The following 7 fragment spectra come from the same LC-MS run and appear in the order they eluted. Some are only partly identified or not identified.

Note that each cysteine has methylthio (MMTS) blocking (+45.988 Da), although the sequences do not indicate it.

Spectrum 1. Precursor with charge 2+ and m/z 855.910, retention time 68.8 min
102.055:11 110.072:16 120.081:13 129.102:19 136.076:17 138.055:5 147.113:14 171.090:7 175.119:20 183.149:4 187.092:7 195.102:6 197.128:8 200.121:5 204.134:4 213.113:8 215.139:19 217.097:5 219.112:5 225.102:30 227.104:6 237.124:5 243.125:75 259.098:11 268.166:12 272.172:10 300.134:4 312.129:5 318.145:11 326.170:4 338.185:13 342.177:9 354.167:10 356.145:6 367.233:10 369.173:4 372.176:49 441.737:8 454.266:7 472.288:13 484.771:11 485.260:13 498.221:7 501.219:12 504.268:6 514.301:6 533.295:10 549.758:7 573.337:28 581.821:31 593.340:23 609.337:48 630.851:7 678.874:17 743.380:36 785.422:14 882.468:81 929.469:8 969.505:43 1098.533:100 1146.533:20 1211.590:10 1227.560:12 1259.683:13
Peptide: FSTYNQSPPDTPSLR as its M+1 isotope
Confidence in the match: good, 95%
Alternative assignments: none close
Mods: none
Molecular formula: C75H112N20O26
Calculated monoisotopic mass: 1708.8057 Da
Explained intensity: 27%
Taxon: Gallus gallus
Labelled peaks:
120.08 → immonium F
136.08 → immonium Y
175.12 → y1
217.10 → b2-H2O
318.15 → b3-H2O
441.74 → y8 2+
472.29 → y4
485.26 → y9 2+
498.22 → internal PDTPS
573.34 → y5
785.42 → y7
882.47 → y8
969.51 → y9
1211.59 → y11

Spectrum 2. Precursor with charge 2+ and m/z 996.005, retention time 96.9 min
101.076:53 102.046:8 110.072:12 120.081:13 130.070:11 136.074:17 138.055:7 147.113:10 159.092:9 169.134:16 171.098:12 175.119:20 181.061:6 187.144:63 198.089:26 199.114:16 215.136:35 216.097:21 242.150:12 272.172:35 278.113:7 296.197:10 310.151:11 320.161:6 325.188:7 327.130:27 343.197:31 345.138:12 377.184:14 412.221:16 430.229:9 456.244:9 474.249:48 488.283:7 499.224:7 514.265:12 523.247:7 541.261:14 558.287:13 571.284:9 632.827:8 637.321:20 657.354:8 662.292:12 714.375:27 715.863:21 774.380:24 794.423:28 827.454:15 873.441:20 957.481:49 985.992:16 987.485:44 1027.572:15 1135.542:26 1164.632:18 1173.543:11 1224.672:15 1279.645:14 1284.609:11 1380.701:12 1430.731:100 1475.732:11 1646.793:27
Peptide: TIQSEPVVFDVHYPTEK as its M+2 isotope
Confidence in the match: firm, 99%
Alternative assignments: none close
Mods: none
Molecular formula: C91H137N21O29
Calculated monoisotopic mass: 1987.9891 Da
Explained intensity: 54%
Taxon: Gallus gallus
Labelled peaks:
110.07 → immonium H
120.08 → immonium F
136.07 → immonium Y
147.11 → y1
187.14 → a2
198.09 → internal QS-H2O
215.14 → b2
216.10 → internal QS
242.15 → internal IQ
296.20 → internal PVV
325.19 → b3-H2O
327.13 → internal QSE-H2O
343.20 → b3
345.14 → internal QSE
412.22 → b4-H2O
430.23 → b4
456.24 → y4-H2O
474.25 → y4
541.26 → b5-H2O
558.29 → internal PVVFD
637.32 → y5
715.86 → y12 2+
774.38 → y6
873.44 → y7
985.99 → precursor-H2O 2+
1135.54 → y9
1430.73 → y12
1646.79 → y14

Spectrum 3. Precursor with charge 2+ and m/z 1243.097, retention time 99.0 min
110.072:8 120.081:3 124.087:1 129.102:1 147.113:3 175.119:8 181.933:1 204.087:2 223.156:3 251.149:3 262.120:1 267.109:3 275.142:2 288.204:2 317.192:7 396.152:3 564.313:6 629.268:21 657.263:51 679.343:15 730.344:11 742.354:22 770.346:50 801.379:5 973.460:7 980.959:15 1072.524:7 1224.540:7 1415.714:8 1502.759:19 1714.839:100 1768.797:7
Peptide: FNEEHIPDSPFVVTAAPNSDAAR as its M+1 isotope
Confidence in the match: firm, 99%
Alternative assignments: none close
Mods: none
Molecular formula: C109H162N30O37
Calculated monoisotopic mass: 2483.1717 Da
Explained intensity: 84%
Taxon: Gallus gallus
Labelled peaks:
110.07 → immonium H
120.08 → immonium F
175.12 → y1
223.16 → internal HI-CO
251.15 → internal HI
262.12 → b2
267.11 → internal EH
317.19 → y3
396.15 → internal EEH
629.27 → a5
657.26 → b5
730.34 → y7
742.35 → a6
770.35 → b6
801.38 → y8
973.46 → y10
1072.52 → y11
1415.71 → y14
1502.76 → y15
1714.84 → y17

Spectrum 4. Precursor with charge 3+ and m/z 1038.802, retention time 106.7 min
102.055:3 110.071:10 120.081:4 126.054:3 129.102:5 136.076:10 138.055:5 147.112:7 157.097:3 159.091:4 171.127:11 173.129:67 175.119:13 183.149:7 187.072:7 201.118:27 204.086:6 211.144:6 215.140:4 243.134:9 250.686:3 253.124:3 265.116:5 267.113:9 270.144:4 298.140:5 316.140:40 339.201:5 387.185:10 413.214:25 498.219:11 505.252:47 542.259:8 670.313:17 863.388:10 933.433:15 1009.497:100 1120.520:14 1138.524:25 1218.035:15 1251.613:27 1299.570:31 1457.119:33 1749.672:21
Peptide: SIDAEYYGYRDEDDGILEPLEQEHEK as its M+1 isotope
Confidence in the match: good, 90%
Alternative assignments: none close
Mods: none
Molecular formula: C135H197N33O52
Calculated monoisotopic mass: 3112.3785 Da
Explained intensity: 79%
Taxon: Gallus gallus
Labelled peaks:
102.06 → immonium E
110.07 → immonium H
129.10 → y1-H2O
136.08 → immonium Y
147.11 → y1
173.13 → a2
183.15 → internal PL-CO
187.07 → internal DA
201.12 → b2
211.14 → internal PL
215.14 → internal LE-CO
243.13 → internal LE
298.14 → b3-H2O
387.19 → b4
413.21 → y3
498.22 → b5-H2O
505.25 → y8 2+
542.26 → y4
670.31 → y5
1009.50 → y8
1120.52 → y9-H2O
1138.52 → y9
1218.04 → y20 2+
1251.61 → y10
1299.57 → y21 2+
1457.12 → y24 2+
1749.67 → b15

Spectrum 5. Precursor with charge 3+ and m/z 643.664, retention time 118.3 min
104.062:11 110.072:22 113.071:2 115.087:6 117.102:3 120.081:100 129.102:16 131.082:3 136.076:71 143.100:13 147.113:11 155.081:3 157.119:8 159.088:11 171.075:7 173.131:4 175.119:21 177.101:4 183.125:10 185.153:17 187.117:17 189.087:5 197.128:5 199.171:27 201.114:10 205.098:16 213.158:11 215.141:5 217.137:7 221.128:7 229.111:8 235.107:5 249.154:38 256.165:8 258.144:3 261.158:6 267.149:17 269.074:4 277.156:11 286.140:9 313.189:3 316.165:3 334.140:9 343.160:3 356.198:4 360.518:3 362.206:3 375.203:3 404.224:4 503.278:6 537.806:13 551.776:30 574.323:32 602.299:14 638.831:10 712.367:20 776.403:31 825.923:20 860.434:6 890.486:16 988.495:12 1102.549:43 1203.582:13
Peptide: IYSTLFTPMYHAVTQR as its M+1 isotope
Confidence in the match: fair, 80%
Alternative assignments: none close
Labelled peaks:
110.07 → immonium H
120.08 → immonium F
136.08 → immonium Y
171.08 → internal ST-H2O
175.12 → y1
189.09 → internal ST
197.13 → internal TL-H2O
215.14 → internal TL
261.16 → internal LF
277.16 → b2
356.20 → y6 2+
362.21 → internal TLF
404.22 → y3
551.78 → y9 2+
574.32 → y5
602.30 → y10 2+
1102.55 → y9
1203.58 → y10

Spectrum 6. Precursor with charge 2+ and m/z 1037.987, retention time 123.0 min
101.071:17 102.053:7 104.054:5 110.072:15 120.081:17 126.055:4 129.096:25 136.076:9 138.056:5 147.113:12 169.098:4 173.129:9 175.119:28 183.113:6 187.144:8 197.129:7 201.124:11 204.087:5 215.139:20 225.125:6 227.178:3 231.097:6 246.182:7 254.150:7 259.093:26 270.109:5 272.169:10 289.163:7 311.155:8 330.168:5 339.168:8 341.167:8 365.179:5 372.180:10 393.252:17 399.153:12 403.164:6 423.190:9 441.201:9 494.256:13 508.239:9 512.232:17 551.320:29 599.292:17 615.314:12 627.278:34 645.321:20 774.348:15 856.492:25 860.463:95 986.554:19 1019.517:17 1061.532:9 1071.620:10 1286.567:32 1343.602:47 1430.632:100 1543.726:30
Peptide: EELSAISGPNEFAEFYNR as its M+2 isotope
Confidence in the match: firm, 99%
Alternative assignments: none close
Mods: none
Molecular formula: C92H133N23O32
Calculated monoisotopic mass: 2071.9487 Da
Explained intensity: 38%
Taxon: Gallus gallus
Labelled peaks:
120.08 → immonium F
136.08 → immonium Y
175.12 → y1
231.10 → a2
259.09 → b2
289.16 → y2
330.17 → internal ELS
372.18 → b3
441.20 → b4-H2O
512.23 → b5-H2O
599.29 → y4
1286.57 → y10
1343.60 → y11
1430.63 → y12
1543.73 → y13

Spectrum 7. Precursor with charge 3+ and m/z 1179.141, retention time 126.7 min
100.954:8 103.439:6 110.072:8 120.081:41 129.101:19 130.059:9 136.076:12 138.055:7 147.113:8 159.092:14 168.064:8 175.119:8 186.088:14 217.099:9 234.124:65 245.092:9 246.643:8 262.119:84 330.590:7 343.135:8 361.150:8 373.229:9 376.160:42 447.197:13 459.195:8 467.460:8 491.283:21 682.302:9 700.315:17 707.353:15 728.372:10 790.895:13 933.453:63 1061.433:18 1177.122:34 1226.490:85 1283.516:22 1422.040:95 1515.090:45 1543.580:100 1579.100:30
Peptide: NFNAGWCELGASDRPCASTYCGSAPESEKESK as its M+3 isotope
Confidence in the match: good, 90%
Alternative assignments: none close
Mods: only the fixed ones
Molecular formula: C144H218N40O52S6
Calculated monoisotopic mass: 3531.3968 Da
Explained intensity: 80%
Taxon: Gallus gallus
Labelled peaks:
120.08 → immonium F
129.10 → y1-H2O
136.08 → immonium Y
147.11 → y1
159.09 → immonium W
186.09 → internal NA
234.12 → a2
245.09 → b2-NH3
262.12 → b2
376.16 → b3
447.20 → b4
491.28 → y4
700.32 → internal PESEKE
707.35 → y6
933.45 → y8
1061.43 → y19 2+
1226.49 → y23 2+
1422.04 → y26 2+
1515.09 → y27 2+
1543.58 → y28 2+
1579.10 → y29 2+

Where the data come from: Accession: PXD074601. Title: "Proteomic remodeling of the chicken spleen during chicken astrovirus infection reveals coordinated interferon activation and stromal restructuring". The sample under study is from Gallus gallus. Sample conditions: strain: specific-pathogen-free White Leghorn; material: spleen; time: 4 days post-infection. Protease used: trypsin. The mass spectrometer used for acquisition was Q Exactive.